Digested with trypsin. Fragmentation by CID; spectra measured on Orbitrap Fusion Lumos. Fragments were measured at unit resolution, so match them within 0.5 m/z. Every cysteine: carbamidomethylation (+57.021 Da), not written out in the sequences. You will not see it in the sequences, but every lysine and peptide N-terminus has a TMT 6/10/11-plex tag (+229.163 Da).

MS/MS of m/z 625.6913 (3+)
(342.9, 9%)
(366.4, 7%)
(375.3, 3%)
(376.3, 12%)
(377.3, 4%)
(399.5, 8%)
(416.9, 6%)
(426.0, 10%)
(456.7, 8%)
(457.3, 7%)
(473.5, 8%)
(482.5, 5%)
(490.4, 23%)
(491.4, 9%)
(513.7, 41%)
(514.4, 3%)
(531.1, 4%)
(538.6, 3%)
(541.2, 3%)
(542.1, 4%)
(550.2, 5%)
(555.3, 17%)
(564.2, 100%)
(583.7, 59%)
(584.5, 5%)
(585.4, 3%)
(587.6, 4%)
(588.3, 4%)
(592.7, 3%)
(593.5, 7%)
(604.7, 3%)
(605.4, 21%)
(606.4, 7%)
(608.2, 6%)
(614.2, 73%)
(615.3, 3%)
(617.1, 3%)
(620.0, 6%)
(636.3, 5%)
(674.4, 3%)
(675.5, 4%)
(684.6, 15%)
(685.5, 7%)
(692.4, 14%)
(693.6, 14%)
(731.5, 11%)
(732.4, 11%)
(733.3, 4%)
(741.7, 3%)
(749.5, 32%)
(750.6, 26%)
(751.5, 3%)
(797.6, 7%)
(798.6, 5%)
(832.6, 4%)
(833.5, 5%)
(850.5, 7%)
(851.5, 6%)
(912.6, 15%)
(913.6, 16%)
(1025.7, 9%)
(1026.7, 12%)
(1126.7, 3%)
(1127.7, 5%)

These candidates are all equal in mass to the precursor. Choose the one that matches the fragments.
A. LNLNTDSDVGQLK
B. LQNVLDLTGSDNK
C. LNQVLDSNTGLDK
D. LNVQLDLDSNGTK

B, that is, LQNVLDLTGSDNK. Series b and y, matched ions: 6 for A, 16 for B, 10 for C and 10 for D.

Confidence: 99%
Annotation: 342.9 b4++; 375.3 y5++; 376.3 y1; 377.3 y1 isotope; 426.0 y6++; 456.7 b6++; 482.5 y7++; 490.4 y2; 491.4 y2 isotope; 513.7 b7++; 564.2 b8++; 583.7 b9-H2O++; 605.4 y3; 606.4 y3 isotope; 674.4 y4-H2O; 684.6 b11-H2O++ or b4; 692.4 y4; 731.5 y5-H2O; 732.4 y5-NH3; 733.3 y5-NH3 isotope; 749.5 y5; 797.6 b5; 833.5 y6-NH3; 850.5 y6; 912.6 b6; 1025.7 b7; 1126.7 b8